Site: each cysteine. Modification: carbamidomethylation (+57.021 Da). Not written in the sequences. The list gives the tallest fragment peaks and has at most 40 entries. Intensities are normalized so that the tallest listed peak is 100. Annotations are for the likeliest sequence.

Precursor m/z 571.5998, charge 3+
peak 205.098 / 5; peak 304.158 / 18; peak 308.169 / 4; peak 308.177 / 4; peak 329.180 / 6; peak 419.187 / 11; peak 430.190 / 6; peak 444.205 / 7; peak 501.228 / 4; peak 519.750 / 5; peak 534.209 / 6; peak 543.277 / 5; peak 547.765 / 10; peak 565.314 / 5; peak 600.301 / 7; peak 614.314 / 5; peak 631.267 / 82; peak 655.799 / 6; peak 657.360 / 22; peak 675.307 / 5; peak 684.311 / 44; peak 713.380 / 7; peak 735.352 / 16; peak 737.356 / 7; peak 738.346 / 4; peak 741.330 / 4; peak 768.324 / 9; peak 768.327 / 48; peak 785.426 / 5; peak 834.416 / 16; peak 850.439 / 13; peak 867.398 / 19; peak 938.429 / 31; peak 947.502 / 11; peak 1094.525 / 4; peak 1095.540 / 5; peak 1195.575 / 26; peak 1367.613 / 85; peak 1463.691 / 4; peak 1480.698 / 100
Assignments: a2+ = 205.098; y2+ = 304.158; AVH internal = 308.169; TGVA internal = 329.180; y3+ = 419.187; y4+ = 534.209; y10++ = 547.765; y5+ = 631.267; y12++ = 655.799; y13-H2O++ = 675.307; y13++ = 684.311; y6+ = 768.327; y7+ = 867.398; y8+ = 938.429; y10+ = 1094.525; y11+ = 1195.575; y13+ = 1367.613; y14-NH3+ = 1463.691; y14+ = 1480.698
Assignment: TMLGDTGVAVHPDDER
How sure: 99%
Close rivals: none in contention
PTMs: none | Calculated mass: 1711.7835 Da | Precursor mass error: -3.5 ppm | Share of listed intensity explained: 76% | Protein: Valine--tRNA ligase (valS, Q9A8N3)

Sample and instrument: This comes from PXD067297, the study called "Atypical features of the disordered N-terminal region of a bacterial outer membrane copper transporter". The biological source of the sample is Caulobacter vibrioides NA1000. Sample conditions: strain: NA1000; medium: PYE. The protein sample was treated with trypsin for digestion. The spectra were recorded on timsTOF Pro.